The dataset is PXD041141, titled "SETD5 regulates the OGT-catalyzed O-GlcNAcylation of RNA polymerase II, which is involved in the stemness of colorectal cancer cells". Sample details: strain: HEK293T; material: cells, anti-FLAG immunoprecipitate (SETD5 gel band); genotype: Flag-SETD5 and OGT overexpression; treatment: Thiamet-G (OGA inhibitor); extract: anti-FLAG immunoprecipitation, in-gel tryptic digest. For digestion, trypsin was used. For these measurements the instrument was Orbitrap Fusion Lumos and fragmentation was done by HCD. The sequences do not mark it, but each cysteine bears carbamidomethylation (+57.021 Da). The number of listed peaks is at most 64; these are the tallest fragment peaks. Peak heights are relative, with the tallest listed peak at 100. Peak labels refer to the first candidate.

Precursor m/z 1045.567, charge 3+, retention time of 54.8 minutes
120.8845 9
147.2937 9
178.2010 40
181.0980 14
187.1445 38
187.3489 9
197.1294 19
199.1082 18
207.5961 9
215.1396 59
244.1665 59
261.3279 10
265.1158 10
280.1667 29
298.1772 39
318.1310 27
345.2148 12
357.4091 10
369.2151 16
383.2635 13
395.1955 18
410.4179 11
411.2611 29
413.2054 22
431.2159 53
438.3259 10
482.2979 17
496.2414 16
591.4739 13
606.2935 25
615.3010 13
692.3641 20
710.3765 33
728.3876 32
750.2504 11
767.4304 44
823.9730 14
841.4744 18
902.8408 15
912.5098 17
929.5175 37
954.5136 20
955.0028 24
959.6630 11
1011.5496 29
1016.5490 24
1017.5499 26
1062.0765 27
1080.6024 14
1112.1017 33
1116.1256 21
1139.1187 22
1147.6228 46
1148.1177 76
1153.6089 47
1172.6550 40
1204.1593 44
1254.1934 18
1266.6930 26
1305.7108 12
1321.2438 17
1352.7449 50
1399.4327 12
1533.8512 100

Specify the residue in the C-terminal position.
It is lysine (K).

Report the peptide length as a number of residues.
It has 29 residues.

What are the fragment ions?
y2 +PK 244.17, y3 +T 345.21, y5 +CT 606.29, y8 +PLI 929.52, y9 +S 1016.55, y10 +H 1153.61, y11 +I 1266.69, y14 +PGL 1533.85, y14^2+ 767.43, y15^2+ +L 823.97, y17^2+ +NM[Oxidation] 954.51, y20^2+ +TTL 1112.10, y21^2+ +A 1147.62, y22^2+ +L 1204.16, y25^2+ +PTV 1352.74, b2 +IT 215.14, b4 +TD 431.22, b7 +PTV 728.39, b8 +L 841.47, b9 +A 912.51, y21-NH3^2+ 1139.12, b2-H2O 197.13, b3-H2O 298.18, b4-H2O 413.21, b7-H2O 710.38, a2 187.14, PT-H2O internal 181.10, PT internal 199.11, TTD internal 318.13, PTVL internal 411.26, PTVLA internal 482.30, y9 M+1 1017.55, y21^2+ M+1 1148.12

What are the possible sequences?
1. ITTDPTVLATTLNM[Oxidation]LPGLIHSPLICTTPK | 0.99

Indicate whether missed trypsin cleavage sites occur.
None.

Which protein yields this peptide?
Histone-lysine N-methyltransferase SETD5 (SETD5, Q9C0A6), residues 725 to 753.